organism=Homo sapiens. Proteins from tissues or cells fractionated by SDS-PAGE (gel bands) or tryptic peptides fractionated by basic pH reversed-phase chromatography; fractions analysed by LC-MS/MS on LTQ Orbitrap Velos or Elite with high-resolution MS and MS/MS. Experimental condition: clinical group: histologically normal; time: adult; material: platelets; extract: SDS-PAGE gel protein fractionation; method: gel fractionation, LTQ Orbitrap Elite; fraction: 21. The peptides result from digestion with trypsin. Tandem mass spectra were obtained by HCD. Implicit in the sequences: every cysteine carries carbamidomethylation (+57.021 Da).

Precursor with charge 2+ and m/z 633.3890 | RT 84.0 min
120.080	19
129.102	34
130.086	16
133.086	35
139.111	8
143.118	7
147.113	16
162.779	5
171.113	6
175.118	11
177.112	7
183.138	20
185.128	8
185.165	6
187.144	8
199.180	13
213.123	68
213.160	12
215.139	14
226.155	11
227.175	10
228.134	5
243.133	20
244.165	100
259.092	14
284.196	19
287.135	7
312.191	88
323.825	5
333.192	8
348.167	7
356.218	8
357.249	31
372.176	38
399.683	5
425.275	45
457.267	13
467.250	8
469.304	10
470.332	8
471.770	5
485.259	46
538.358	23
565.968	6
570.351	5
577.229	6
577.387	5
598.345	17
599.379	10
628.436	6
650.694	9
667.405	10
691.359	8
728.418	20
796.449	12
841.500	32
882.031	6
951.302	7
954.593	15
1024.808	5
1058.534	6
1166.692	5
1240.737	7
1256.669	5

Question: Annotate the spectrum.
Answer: {"y1 +K": 147.11, "y2 +P": 244.17, "y3 +L": 357.25, "y4 +L": 470.33, "y5 +E": 599.38, "y6 +E": 728.42, "y7 +L": 841.50, "y8 +L": 954.59, "b2 +(+42.01)-GI": 213.12, "b3 +V": 312.19, "b4 +L": 425.28, "b5 +L": 538.36, "b6 +E": 667.41, "b7 +E": 796.45, "y1-H2O": 129.10, "y1-NH3": 130.09, "y2-H2O": 226.16, "a2": 185.13, "a3": 284.20, "internal-IV-CO": 185.17, "internal-LL-CO": 199.18, "internal-IV": 213.16, "internal-LE-CO": 215.14, "internal-LL": 227.18, "internal-LE": 243.13, "internal-EE": 259.09, "internal-LLE": 356.22, "internal-LEE": 372.18, "internal-LLEE": 485.26}

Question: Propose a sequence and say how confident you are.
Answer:
  (+42.01)-GIVLLEELLPK [high, 99%]

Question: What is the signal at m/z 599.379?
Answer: At m/z 599.379 the ion is y5, which denotes the last 5 residues (ELLPK), charge 1+.

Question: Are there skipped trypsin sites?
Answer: Zero.

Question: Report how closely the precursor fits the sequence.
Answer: That is an error of -0.6 ppm, since the calculated m/z is 633.3894.

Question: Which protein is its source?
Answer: Mitochondrial fission 1 protein (FIS1, Q9Y3D6), residues 54 to 64.